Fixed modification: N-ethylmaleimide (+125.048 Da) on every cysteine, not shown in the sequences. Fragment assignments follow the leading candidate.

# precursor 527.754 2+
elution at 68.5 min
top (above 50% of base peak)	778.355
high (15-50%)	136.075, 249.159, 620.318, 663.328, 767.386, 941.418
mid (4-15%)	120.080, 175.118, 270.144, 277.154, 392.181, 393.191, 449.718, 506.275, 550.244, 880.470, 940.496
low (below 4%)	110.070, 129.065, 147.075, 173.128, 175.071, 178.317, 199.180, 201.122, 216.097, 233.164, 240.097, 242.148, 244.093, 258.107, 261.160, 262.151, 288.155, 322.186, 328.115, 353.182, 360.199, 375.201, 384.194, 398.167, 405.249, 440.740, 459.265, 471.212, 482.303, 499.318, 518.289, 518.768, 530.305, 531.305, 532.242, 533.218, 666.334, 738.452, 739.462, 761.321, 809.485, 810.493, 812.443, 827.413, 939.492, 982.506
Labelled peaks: {"imm F": 120.080, "imm Y": 136.075, "y1": 175.118, "a2": 249.159, "b2": 277.154, "y2": 322.186, "b3": 392.181, "y6(2+)": 471.212, "y3-17": 533.218, "y3": 550.244, "y4": 663.328, "y5-17": 761.321, "y5": 778.355, "y6": 941.418}
Call: LYDICFR (confidence 99%)
Modified residues: only the fixed ones
Elemental formula: C49H71N11O13S
Monoisotopic mass: 1053.4954 Da
Share of listed intensity explained: 57%
Backbone bonds with an ion: 6 of 6
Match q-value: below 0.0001
Neutral mass: 1053.493 Da
Termini: one end was not made by the enzyme
Residues whose order the peaks leave open: none

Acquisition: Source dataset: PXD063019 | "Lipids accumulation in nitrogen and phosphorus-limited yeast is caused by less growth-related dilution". Organisms in this study: Yarrowia lipolytica and Rhodotorula toruloides. Sample details: strain: IFO0880; material: cells; method: label-free data-dependent acquisition, Orbitrap Fusion Lumos. Digest: trypsin. The spectra were recorded with HCD fragmentation.